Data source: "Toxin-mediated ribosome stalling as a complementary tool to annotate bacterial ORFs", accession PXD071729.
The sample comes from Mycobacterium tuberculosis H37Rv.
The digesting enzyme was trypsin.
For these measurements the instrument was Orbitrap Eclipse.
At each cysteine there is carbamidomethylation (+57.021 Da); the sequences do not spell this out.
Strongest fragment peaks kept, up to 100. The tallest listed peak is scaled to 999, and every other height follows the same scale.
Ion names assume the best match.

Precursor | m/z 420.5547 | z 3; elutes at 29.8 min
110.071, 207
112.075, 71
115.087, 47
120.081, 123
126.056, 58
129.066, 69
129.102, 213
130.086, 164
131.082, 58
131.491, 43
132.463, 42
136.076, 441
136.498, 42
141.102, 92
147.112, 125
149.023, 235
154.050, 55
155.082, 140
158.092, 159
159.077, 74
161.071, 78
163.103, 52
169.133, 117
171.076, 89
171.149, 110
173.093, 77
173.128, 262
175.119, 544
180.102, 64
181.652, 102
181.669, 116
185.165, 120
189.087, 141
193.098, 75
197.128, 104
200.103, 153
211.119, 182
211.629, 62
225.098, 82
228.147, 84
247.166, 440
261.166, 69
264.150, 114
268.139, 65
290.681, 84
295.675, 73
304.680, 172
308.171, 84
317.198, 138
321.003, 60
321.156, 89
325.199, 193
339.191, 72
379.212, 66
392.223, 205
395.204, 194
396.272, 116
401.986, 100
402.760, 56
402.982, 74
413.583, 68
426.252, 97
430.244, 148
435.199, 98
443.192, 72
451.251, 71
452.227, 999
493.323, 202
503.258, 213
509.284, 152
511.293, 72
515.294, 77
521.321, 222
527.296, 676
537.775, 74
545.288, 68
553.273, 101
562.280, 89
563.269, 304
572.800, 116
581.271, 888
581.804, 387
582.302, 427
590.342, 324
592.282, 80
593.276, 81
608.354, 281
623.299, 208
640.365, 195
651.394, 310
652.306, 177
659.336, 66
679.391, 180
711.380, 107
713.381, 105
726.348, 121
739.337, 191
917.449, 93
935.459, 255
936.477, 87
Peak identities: 175.119 is y1; 395.204 is y3; 452.227 is y4; 581.271 is y5; 652.306 is y6; 739.337 is y7; 935.459 is y9; 581.804 is y11++; 325.199 is b3; 163.103 is b3++; 211.629 is b4++; 521.321 is b5; 261.166 is b5++; 608.354 is b6; 304.680 is b6++; 679.391 is b7; 158.092 is y1-NH3; 321.156 is y2-NH3; 435.199 is y4-NH3; 917.449 is y9-H2O; 537.775 is y10-NH3++; 572.800 is y11-H2O++; 308.171 is b3-NH3; 590.342 is b6-H2O; 295.675 is b6-H2O++; 141.102 is a2; 493.323 is a5; 651.394 is a7; 131.082 is internal SA-CO; 159.077 is internal SA; 169.133 is internal PV-CO; 197.128 is internal PV; 228.147 is internal AR; 136.076 is Y immonium; 582.302 is y11++ 13C
Ranked matches: {"PARPVSAEGGYR": "99%"}
Formula: C54H86N18O17
Theoretical neutral mass: 1258.6418 Da
Precursor error: +0.3 ppm
Explained intensity: 49%
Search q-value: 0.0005
Species: Mycobacterium tuberculosis
Neutral mass: 1258.642 Da
Order taken from the database: A2-R3, G10-Y11